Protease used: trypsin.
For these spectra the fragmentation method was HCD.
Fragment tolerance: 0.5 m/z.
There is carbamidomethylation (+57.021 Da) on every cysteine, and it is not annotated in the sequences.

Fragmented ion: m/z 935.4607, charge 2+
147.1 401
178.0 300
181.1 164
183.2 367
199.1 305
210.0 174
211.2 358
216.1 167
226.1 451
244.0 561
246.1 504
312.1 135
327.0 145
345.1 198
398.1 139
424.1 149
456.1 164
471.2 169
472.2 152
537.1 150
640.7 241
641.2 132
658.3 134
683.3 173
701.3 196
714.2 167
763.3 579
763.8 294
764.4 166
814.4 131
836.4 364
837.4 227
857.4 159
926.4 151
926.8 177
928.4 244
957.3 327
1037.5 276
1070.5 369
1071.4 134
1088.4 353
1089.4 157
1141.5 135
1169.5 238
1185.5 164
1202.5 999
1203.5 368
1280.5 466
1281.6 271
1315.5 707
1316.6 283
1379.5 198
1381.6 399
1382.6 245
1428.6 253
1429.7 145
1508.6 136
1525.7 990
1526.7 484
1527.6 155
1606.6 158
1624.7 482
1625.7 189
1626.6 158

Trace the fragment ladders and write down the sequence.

The neutral mass is 1868.907 Da for the 2+ precursor at m/z 935.4607.

y ions read from the C-terminal end; the starting point is water plus a proton (19.018):
y1 147.1: +128.1 = K/Q
y2 246.1: +99.0 = V
y(n) 701.3: +455.2 = an unassigned stretch
y(n) 857.4: +156.1 = R
y(n) 928.4: +71.0 = A
y(n) 1088.4: +160.0 = C(+57.02)
y(n) 1202.5: +114.1 = N
y(n) 1315.5: +113.0 = L/I
y(n) 1428.6: +113.1 = L/I
y(n) 1525.7: +97.1 = P
MH+ minus the last y ion: 344.2 = an unassigned stretch

b ladder, starting at 1.007 for a proton, read from the N-terminus:
b2 244.0: +243.0 = a gap that could be D + K/Q, or E + N, or G + W, or R + S
b3 345.1: +101.1 = T
b(n) 1169.5: +824.4 = an unassigned stretch
b(n) 1381.6: +212.1 = a gap that could be D + P, or L/I + V
b(n) 1624.7: +243.1 = a gap that could be D + K/Q, or E + N, or G + W, or R + S
Subtracting water and the last b ion from MH+: 227.2 = a gap that could be A + R, or K/Q + V, or L/I + N

The steps fix [gap 243.0]TPLLNCAR[gap 212.1][gap 243.1]V(K/Q), where a mass stands for residues that they leave open. L = Leu or Ile.

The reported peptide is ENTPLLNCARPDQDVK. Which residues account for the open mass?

The gap of 243.0 is EN, calculated 243.086.
The gap of 212.1 is PD, calculated 212.080.
The gap of 243.1 is QD, calculated 243.086.
The peptide's calculated mass is 1868.905 Da.

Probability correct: 99%
Annotation: 1202.5 [y10]; 1525.7 [y13]; 1315.5 [y11]; 763.3 [y13 2+]; 244.0 [b2]; 246.1 [y2]; 1526.7 [y13 13C]; 1624.7 [b14]; 226.1 [b2-H2O]; 147.1 [y1]; 1381.6 [b12]; 1203.5 [y10 13C]; 1088.4 [y9]; 1316.6 [y11 13C]; 1428.6 [y12]; 1382.6 [b12 13C]; 928.4 [y8]; 1169.5 [b10]; 345.1 [b3]; 701.3 [y6]; 1625.7 [b14 13C]; 683.3 [y6-H2O]; 471.2 [y4-H2O]; 216.1 [a2]; 1185.5 [y10-NH3]; 857.4 [y7]; 1606.6 [b14-H2O]; 1089.4 [y9 13C]; 926.4 [parent-H2O 2+]; 537.1 [b5-H2O]; 424.1 [b4-H2O]; 327.0 [b3-H2O]; 1429.7 [y12 13C]; 1508.6 [y13-NH3]; 1141.5 [a10]; 658.3 [y11 2+]